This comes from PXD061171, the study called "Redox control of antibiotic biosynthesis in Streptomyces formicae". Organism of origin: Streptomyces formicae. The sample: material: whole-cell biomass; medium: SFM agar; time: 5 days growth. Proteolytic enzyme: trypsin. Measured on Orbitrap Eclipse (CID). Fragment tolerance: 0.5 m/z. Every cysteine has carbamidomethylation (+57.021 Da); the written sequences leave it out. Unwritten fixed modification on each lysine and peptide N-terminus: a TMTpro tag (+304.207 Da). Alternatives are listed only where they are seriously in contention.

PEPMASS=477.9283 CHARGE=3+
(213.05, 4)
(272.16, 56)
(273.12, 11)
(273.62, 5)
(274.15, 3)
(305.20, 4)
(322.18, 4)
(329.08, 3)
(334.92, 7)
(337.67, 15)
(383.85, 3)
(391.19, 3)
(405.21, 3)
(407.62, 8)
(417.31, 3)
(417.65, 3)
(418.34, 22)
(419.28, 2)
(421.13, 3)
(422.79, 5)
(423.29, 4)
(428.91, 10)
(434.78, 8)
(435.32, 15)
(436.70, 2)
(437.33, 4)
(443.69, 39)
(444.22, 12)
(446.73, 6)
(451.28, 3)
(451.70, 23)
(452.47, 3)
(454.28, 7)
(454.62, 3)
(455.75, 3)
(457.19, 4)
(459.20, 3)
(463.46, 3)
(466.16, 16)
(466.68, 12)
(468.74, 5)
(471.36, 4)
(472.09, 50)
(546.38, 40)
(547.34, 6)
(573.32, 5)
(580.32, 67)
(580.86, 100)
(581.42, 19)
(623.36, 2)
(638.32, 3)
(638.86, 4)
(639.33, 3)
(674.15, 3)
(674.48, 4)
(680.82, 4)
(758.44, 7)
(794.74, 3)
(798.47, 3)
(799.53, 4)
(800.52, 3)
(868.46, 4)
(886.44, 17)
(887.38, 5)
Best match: LQPDTNHRF - 0.98
Modified residues: only the fixed ones; Elemental formula: C57[13C]7H99N17[15N]2O18; Calculated mass: 1430.7591 Da; Precursor mass error: +2.8 ppm; Share of listed intensity explained: 31%; Cleavages seen: 6 of 8; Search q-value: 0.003; From protein: Probable allantoicase (alc, A0A291QJ86); Protein's organism: Streptomyces formicae; Specificity: one end was not made by the enzyme
What each peak is:
- y2, 322.18
- y3, 459.20
- y4, 573.32
- y5, 674.48
- y5 2+, 337.67
- y7, 886.44
- y7 2+, 443.69
- b1, 418.34
- b2, 546.38
- b4, 758.44
- precursor-H2O 3+, 472.09
- b1 isotope, 419.28
- b2 isotope, 547.34
- y7 isotope, 887.38